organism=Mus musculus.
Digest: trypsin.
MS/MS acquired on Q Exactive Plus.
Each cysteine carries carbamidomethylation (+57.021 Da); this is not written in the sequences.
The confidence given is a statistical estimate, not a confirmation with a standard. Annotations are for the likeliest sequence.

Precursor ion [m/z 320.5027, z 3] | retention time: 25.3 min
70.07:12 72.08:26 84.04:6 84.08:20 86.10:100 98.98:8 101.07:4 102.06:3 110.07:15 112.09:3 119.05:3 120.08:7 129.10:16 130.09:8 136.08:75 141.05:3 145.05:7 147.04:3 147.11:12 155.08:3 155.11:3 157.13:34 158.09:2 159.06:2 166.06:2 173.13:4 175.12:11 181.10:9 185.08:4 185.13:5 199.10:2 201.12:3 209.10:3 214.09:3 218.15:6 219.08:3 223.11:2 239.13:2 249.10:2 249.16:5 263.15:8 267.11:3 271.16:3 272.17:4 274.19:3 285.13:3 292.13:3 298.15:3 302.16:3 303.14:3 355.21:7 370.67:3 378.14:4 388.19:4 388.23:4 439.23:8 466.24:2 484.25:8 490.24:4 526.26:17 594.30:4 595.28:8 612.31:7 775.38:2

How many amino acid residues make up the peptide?
8 residues long.

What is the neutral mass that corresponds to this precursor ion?
958.486 Da [(m/z − 1.00728) × 3].

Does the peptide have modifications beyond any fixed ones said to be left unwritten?
No, there is none to report.

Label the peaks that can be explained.
147.11  y1 +K
218.15  y2 +A
355.21  y3 +H
484.25  y4 +E
612.31  y5 +Q
775.38  y6 +Y
388.19  y6^2
185.13  b2 +AL
129.10  y1-H2O
130.09  y1-NH3
201.12  y2-NH3
466.24  y4-H2O
594.30  y5-H2O
595.28  y5-NH3
298.15  y5-NH3^2
157.13  a2
209.10  int HA
249.10  int EH-H2O
267.11  int EH
292.13  int YQ
84.04  imm(E-H2O)
84.08  imm(K-NH3)
86.10  imm(L/I)
101.07  imm(Q)
102.06  imm(E)
110.07  imm(H)
136.08  imm(Y)

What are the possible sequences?
ALYQEHAK [99%]

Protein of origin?
PAX3- and PAX7-binding protein 1 (Paxbp1, P58501), residues 521 to 528.